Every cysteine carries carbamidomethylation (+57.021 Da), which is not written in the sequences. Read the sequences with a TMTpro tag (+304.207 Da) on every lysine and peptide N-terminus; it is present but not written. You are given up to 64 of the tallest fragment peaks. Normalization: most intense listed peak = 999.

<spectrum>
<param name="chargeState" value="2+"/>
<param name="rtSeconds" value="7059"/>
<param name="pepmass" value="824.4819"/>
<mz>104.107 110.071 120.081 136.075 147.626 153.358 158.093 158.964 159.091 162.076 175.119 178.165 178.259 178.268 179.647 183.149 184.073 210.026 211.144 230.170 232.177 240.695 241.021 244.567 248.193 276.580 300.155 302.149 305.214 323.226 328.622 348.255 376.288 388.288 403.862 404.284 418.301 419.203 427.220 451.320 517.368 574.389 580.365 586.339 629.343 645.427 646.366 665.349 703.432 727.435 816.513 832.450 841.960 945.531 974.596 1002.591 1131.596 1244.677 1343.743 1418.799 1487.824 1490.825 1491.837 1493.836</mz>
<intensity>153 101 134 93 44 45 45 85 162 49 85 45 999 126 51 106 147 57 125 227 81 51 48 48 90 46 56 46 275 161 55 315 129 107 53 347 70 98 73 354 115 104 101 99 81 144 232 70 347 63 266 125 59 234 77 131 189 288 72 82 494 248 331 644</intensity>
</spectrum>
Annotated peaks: 404.284 -> b1, 703.432 -> b4, 1244.677 -> y11, 305.214 -> tag ion, 816.513 -> b5, 945.531 -> y8, 646.366 -> y6, 1131.596 -> y10, 159.091 -> immonium W, 120.081 -> immonium F, 1002.591 -> b6, 376.288 -> a1, 832.450 -> y7, 517.368 -> b2, 574.389 -> b3, 419.203 -> y4-NH3, 175.119 -> y1, 629.343 -> y6-NH3, 974.596 -> a6, 300.155 -> int. LGE, 158.093 -> y1-NH3
Assignment: VLGELWPLFGGR [0.99]
Modifications: only the fixed ones | Chemical formula: C73[13C]7H123N17[15N]2O18 | Monoisotopic mass: 1646.9469 Da | Intensity explained: 35% | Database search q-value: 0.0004 | Taxon: Mus musculus | Precursor neutral mass: 1646.949 Da | Order not shown by the fragments: P7-G11

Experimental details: The origin of the sample is Mus musculus. Conditions of this sample: material: heart. Peptides were produced with trypsin as the protease. Fragment spectra were generated by HCD and measured on Orbitrap Fusion Lumos.